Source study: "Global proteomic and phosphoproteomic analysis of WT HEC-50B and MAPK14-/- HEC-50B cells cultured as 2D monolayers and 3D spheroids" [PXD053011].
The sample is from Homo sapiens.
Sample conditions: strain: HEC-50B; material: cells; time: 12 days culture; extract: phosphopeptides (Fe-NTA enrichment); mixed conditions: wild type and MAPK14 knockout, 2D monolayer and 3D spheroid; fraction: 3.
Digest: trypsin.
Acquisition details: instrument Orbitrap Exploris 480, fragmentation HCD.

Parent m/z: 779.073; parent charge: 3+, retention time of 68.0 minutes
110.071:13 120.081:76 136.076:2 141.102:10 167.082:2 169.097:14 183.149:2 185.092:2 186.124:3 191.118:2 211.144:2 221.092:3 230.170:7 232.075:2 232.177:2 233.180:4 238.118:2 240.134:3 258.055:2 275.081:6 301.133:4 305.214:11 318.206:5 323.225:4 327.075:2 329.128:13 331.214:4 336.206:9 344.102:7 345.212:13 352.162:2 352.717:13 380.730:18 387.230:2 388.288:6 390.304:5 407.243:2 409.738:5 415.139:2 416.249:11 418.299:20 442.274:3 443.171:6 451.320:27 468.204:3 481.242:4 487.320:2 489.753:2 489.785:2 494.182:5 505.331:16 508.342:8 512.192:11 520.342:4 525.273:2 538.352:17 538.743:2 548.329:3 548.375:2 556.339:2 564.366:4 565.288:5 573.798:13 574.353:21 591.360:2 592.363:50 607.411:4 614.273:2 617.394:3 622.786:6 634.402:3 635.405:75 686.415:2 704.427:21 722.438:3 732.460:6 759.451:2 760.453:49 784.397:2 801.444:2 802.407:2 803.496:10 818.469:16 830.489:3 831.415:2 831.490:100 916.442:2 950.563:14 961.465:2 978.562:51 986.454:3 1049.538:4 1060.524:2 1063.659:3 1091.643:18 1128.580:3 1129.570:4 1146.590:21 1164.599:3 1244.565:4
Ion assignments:
451.320,y1
538.352,y2
635.405,y3
318.206,y3++
802.407,y4
916.442,y5
538.743,y6++
1244.565,y8
622.786,y8++
418.299,b1
505.331,b2
592.363,b3
760.453,b5
831.490,b6
978.562,b7
1091.643,b8
520.342,y2-H2O
617.394,y3-H2O
704.427,y4-H3PO4
784.397,y4-H2O
352.717,y4-H3PO4++
818.469,y5-H3PO4
409.738,y5-H3PO4++
489.753,y6-H3PO4++
1049.538,y7-H3PO4
525.273,y7-H3PO4++
1146.590,y8-H3PO4
573.798,y8-H3PO4++
614.273,y8-NH3++
487.320,b2-H2O
574.353,b3-H2O
390.304,a1
564.366,a3
732.460,a5
803.496,a6
950.563,a7
141.102,int. PA-CO
167.082,int. SP-H2O
169.097,int. PA
183.149,int. LP-CO
185.092,int. SP
211.144,int. LP
232.075,int. AC(cam)
240.134,int. PAA
275.081,int. C(cam)N
329.128,int. PAC(cam)
443.171,int. PAC(cam)N
120.081,F immonium
305.214,whole tag
Assignment: (tmtpro)-LSSPAAFLPAC(cam)NS(ph)PSK(tmtpro) 99%
Matched intensity: 78%; Protein: C2 domain-containing protein 5 (C2CD5, Q86YS7); Taxon: Homo sapiens; Neutral mass: 2334.197 Da; Order not shown by the fragments: P4-A5, P9-A10